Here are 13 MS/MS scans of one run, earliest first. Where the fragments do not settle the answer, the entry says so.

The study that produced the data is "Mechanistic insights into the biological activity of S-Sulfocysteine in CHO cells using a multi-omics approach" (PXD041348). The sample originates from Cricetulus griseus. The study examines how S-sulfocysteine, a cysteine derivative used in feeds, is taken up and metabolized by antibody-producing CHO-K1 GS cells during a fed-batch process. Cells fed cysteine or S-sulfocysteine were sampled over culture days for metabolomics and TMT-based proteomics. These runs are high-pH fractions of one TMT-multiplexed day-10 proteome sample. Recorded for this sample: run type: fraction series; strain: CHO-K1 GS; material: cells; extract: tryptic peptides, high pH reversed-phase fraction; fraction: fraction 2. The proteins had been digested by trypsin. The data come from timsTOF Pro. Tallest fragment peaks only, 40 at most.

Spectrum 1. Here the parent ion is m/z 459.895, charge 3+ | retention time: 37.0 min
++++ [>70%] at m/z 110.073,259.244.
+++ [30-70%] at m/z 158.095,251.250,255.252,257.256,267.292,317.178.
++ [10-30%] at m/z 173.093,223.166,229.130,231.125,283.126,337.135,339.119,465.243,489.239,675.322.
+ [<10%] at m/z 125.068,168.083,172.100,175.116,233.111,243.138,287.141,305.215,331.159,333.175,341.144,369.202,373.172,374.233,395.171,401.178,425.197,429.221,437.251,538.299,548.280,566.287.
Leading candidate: [TMTpro]-C[Carbamidomethyl]THWAEGGR
Confidence: near certain
Labelled peaks: imm(H) 110.073, y(1)-NH3 158.095, y(1) 175.116, whole tag 305.215, y(4)-NH3 401.178, a(1) 437.251, b(1) 465.243, y(5) 489.239, a(2) 538.299, b(2)-H2O 548.280, b(2) 566.287, y(6) 675.322

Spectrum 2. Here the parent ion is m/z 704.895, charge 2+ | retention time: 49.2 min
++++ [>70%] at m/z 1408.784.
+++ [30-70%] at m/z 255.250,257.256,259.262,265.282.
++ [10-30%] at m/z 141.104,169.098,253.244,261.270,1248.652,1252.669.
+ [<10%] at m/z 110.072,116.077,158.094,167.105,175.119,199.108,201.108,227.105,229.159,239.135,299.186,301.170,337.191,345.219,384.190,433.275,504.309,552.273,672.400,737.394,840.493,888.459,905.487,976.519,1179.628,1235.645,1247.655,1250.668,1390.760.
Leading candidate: [TMTpro]-GAAPAPAPAPER
Confidence: very likely
Labelled peaks: y(1)-NH3 158.094, y(1) 175.119, y(3)-NH3 384.190, b(2) 433.275, b(3) 504.309, y(5)-NH3 552.273, b(5) 672.400, y(7) 737.394, b(7) 840.493, y(9)-NH3 888.459, y(9) 905.487, y(10) 976.519, parent 1408.784

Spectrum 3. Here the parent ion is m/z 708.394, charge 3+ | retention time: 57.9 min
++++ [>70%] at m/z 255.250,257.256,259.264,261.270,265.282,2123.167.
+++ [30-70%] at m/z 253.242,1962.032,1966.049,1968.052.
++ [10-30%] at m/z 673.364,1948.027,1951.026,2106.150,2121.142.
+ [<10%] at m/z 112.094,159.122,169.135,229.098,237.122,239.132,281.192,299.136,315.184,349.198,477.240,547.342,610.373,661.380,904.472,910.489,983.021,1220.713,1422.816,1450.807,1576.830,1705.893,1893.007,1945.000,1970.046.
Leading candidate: [TMTpro]-LENNENK[TMTpro]PVTNSR
Confidence: very likely
Labelled peaks: y(4) 477.240, b(2) 547.342, b(3) 661.380, y(6) 673.364, b(5) 904.472, a(7) 1422.816, b(7) 1450.807, y(11) 1576.830, y(12) 1705.893, parent 2123.167

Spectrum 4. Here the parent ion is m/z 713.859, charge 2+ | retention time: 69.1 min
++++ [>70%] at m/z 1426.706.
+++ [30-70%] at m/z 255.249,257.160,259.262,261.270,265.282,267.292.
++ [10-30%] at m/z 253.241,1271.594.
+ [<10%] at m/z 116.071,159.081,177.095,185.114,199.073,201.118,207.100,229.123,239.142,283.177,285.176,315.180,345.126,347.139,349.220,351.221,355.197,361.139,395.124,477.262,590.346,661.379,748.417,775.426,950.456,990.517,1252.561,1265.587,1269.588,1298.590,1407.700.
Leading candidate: [TMTpro]-GDIASQNMMR
Confidence: very likely
Labelled peaks: b(2) 477.262, b(3) 590.346, b(4) 661.379, b(5) 748.417, y(8) 950.456, b(7) 990.517, parent 1426.706

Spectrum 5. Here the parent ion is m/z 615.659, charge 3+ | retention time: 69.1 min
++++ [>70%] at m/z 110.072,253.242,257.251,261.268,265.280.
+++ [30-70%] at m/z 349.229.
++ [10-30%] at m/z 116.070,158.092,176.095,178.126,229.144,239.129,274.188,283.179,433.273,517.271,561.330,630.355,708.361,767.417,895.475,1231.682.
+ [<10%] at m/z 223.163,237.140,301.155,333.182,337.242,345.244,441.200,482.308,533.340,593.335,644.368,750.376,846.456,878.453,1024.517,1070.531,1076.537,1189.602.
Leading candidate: [TMTpro]-QQM[Oxidation]LEQHLQDVR
Confidence: near certain
Labelled peaks: imm(H) 110.072, y(1)-NH3 158.092, y(2) 274.188, b(1) 433.273, y(4) 517.271, a(2) 533.340, b(2) 561.330, y(5) 630.355, b(3)-CH4SO 644.368, b(3) 708.361, y(6) 767.417, y(7)-NH3 878.453, y(7) 895.475, y(8) 1024.517

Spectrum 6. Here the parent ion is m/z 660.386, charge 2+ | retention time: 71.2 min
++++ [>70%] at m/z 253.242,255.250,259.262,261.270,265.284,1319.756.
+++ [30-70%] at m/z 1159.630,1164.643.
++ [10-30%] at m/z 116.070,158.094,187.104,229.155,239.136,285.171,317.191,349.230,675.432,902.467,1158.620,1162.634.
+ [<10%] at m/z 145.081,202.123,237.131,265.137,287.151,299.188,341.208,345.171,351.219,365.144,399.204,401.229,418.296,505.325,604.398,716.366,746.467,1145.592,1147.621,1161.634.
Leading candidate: [TMTpro]-LSVAAQEAAR
Confidence: very likely
Labelled peaks: y(1)-NH3 158.094, y(3) 317.191, b(1) 418.296, b(2) 505.325, b(3) 604.398, b(4) 675.432, y(7) 716.366, b(5) 746.467, y(9) 902.467, parent 1319.756

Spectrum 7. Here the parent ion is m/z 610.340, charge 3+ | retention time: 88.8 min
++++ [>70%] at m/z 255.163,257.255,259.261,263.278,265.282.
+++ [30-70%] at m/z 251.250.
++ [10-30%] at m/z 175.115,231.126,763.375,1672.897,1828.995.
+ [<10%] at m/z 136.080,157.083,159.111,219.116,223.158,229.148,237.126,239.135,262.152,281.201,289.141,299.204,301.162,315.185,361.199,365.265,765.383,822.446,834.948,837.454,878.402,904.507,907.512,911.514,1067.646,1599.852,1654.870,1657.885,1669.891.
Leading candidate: [TMTpro]-K[TMTpro]VDDIIC[Carbamidomethyl]DSR
Confidence: very likely
Labelled peaks: y(2) 262.152, y(6) 763.375, y(7) 878.402, b(9) 1654.870

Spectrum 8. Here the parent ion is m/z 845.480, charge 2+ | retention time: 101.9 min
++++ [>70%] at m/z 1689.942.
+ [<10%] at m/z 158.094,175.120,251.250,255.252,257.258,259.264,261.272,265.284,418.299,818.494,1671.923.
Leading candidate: [TMTpro]-IASLEVENQNLR
Confidence: very likely
Labelled peaks: y(1)-NH3 158.094, y(1) 175.120, b(1) 418.299, b(5) 818.494, parent 1689.942

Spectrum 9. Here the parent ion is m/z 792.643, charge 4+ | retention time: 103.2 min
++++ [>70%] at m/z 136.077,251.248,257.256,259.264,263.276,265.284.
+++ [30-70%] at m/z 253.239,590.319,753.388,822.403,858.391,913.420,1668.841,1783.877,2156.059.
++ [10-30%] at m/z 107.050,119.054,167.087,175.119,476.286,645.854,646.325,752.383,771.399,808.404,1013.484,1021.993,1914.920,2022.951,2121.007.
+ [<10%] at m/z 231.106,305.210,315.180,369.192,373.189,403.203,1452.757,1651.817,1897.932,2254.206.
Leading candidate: [TMTpro]-NGNYC[Carbamidomethyl]VLQMDQSYK[TMTpro]PDENEVR
Confidence: near certain
Labelled peaks: imm(Y) 136.077, y(1) 175.119, internal C[Carbamidomethyl]VL 373.189, b(2) 476.286, b(3) 590.319, y(8)++ 645.854, y(5) 646.325, y(16)+++ 752.383, b(4) 753.388, y(7) 858.391, b(5) 913.420, y(14)-NH3++ 1013.484, y(14)++ 1021.993, y(11)-NH3 1651.817, y(11) 1668.841, y(12) 1783.877, y(13) 1914.920, y(15) 2156.059

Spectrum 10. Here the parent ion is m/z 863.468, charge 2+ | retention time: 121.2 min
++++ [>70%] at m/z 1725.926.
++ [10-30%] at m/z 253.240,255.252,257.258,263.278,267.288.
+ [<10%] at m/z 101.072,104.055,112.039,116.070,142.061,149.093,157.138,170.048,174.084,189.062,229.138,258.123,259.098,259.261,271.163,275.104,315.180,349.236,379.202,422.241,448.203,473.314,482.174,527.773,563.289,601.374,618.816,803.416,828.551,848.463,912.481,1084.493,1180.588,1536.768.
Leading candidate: [TMTpro]-QLSYEEAEALIR
Confidence: toss-up
Labelled peaks: imm(Q) 101.072, y(5) 601.374, y(8)-H2O 912.481, y(10) 1180.588, parent 1725.926

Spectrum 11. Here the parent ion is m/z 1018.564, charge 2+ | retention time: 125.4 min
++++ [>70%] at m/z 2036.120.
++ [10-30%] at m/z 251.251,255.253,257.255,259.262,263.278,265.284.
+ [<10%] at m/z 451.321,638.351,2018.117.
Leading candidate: [TMTpro]-EGFVEYTEQVVK[TMTpro]
Confidence: toss-up
Labelled peaks: y(1) 451.321, b(3) 638.351, parent 2036.120

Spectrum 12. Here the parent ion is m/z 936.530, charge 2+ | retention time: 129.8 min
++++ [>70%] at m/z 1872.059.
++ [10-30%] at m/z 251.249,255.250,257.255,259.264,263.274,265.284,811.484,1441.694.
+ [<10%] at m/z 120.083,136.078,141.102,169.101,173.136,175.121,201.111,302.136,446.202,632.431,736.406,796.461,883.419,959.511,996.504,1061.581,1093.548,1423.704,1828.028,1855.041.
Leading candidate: [TMTpro]-TLINAEDPPMIVVR
Confidence: toss-up
Labelled peaks: y(1) 175.121, b(3) 632.431, y(7) 811.484, b(7) 1061.581, parent 1872.059

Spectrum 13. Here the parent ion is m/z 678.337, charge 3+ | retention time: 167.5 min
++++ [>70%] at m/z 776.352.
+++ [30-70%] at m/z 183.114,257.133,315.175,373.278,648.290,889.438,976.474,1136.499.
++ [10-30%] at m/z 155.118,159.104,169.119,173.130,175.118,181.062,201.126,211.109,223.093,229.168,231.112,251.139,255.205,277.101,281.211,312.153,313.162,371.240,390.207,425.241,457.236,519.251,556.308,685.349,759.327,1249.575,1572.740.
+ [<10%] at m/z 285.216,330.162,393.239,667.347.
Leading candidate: [Acetyl]-SVTLQNVLC[Carbamidomethyl]SLQEEQSR
Confidence: near certain
Labelled peaks: y(1) 175.118, a(2) 201.126, b(2)-H2O 211.109, b(3)-H2O 312.153, b(3) 330.162, y(3) 390.207, b(4)-H2O 425.241, internal TLQN 457.236, y(4) 519.251, y(5) 648.290, b(6)-H2O 667.347, b(6) 685.349, y(6)-NH3 759.327, y(6) 776.352, y(7) 889.438, y(8) 976.474, y(9) 1136.499, y(10) 1249.575, y(13)-H2O 1572.740